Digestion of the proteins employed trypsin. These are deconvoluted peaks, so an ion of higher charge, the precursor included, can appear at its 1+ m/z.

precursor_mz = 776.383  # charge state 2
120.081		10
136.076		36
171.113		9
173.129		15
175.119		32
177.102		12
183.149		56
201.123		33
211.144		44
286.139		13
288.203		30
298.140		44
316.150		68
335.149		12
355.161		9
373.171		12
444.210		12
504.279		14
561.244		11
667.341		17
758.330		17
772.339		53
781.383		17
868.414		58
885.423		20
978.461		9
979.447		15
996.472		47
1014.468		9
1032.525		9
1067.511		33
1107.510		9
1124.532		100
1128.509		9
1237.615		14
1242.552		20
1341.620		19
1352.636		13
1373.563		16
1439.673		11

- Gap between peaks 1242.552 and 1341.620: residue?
  The distance between the peaks is 99.068, which fits the residue mass of valine (V), 99.068.

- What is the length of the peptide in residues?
  Number of residues: 13.

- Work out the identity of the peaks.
  a2 (183.149), y6 (772.339), b2 (211.144), y1 (175.119), y7 (885.423), y10 (1242.552), y11 (1341.620), b6 (667.341), y2 (335.149), y4 (561.244), y9 (1128.509), y8 (1014.468)

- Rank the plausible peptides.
  PIVNNELPNPEC(cam)R
How sure: confident, 99%

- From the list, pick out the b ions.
  b2 and b6.

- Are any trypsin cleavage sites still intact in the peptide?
  Missed sites: 0.

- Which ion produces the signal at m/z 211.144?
  The peak at m/z 211.144 comes from b2, that is, the first 2 residues (PI), charge 1+.

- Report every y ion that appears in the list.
  y1, y2, y4, y6, y7, y8, y9, y10 and y11.